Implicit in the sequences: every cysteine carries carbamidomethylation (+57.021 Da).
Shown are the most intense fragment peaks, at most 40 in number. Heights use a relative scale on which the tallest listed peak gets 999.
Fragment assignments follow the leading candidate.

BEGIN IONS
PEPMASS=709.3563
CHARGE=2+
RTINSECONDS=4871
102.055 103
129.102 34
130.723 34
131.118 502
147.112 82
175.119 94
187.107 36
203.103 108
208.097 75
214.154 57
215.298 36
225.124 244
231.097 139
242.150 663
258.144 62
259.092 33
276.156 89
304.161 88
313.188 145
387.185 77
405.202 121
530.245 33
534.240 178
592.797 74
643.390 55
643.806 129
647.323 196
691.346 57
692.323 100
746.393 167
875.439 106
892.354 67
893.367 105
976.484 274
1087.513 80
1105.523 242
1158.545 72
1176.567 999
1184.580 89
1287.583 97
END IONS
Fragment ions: E immonium (102.055) | y1-18 (129.102) | y1 (147.112) | ET-28 internal (203.103) | a2 (214.154) | b2-17 (225.124) | ET internal (231.097) | b2 (242.150) | y2-18 (258.144) | EE internal (259.092) | y2 (276.156) | b3 (313.188) | y3-18 (387.185) | y3 (405.202) | y4 (534.240) | y11-18^2 (643.806) | y5 (647.323) | y6 (746.393) | y7 (875.439) | y8 (976.484) | y9-18 (1087.513) | y9 (1105.523) | y10-18 (1158.545) | y10 (1176.567) | y11-17 (1287.583)
Sequence: LQAETEVLEEEK [99%]
Calculated monoisotopic mass: 1416.6984 Da | Precursor error: -0.3 ppm | Cleavages seen: 10 of 11 | Precursor neutral mass: 1416.698 Da | Residues the ladder does not order: L1-Q2

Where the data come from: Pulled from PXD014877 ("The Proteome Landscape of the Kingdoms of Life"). Proteins were subjected to digestion with trypsin. The peptide ions were fragmented by HCD; the mass spectrometer was Q Exactive.